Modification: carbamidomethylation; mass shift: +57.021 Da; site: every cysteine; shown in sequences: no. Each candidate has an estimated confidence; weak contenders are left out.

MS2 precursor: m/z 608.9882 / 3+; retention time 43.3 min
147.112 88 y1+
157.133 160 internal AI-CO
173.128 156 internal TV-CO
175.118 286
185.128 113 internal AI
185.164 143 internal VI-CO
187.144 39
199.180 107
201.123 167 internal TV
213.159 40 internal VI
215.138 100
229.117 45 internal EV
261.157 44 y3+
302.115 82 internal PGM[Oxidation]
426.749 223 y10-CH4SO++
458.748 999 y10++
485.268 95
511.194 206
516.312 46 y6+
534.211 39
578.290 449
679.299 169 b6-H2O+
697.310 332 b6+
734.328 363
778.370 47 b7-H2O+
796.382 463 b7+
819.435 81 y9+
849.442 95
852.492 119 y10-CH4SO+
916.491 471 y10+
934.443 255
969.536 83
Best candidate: EHTVTEVIPGM[Oxidation]VAIAGGK
Probability correct: 0.90
Formula: C79H133N21O26S
Monoisotopic mass: 1823.9451 Da
Error: -1.3 ppm
Matched intensity: 65%
Backbone bonds with an ion: 7 of 17
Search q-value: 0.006

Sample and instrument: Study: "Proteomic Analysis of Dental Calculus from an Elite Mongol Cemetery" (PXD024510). Conditions of this sample: organism: Homo sapiens; material: dental calculus (archaeological); extract: SP3 protein extraction, trypsin digest. Proteolysis was carried out with trypsin. Instrument used: Q Exactive.